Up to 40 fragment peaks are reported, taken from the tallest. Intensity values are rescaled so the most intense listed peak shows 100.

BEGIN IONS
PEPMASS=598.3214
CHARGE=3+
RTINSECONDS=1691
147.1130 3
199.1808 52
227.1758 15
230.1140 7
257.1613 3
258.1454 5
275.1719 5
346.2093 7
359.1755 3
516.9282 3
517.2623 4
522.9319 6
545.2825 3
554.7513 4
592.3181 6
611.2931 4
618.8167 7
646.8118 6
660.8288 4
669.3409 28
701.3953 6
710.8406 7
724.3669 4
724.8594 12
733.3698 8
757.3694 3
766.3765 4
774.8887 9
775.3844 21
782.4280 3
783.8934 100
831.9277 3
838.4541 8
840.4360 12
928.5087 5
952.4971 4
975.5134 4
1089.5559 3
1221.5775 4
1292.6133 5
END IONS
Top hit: LITQTFNHHNQLAQK (very high, 99%)
Precursor error: +2.4 ppm | Bond coverage: 12 of 14
Peak annotations: 147.1130 -> y1, 199.1808 -> a2, 227.1758 -> b2, 230.1140 -> TQ internal, 257.1613 -> y2-18, 258.1454 -> y2-17, 275.1719 -> y2, 346.2093 -> y3, 522.9319 -> y13(3+), 545.2825 -> y9(2+), 592.3181 -> precursor-18(3+), 618.8167 -> y10(2+), 660.8288 -> y11-17(2+), 669.3409 -> y11(2+), 701.3953 -> y6, 724.8594 -> y12-17(2+), 733.3698 -> y12(2+), 774.8887 -> y13-18(2+), 775.3844 -> y13-17(2+), 783.8934 -> y13(2+), 831.9277 -> y14-17(2+), 838.4541 -> y7, 840.4360 -> y14(2+), 975.5134 -> y8, 1089.5559 -> y9

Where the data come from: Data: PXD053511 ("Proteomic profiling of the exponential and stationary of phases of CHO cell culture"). Species sampled: Cricetulus griseus. Conditions of this sample: strain: CHO-K1GS (non-antibody producing); material: cell pellet; medium: CD FortiCHO with 4 mM L-glutamine; treatment: cycloheximide before harvest; dose: 100 µg/ml for 5 min; time: 96 h (exponential phase). Proteins were proteolysed with trypsin. Measured on Orbitrap Eclipse (HCD).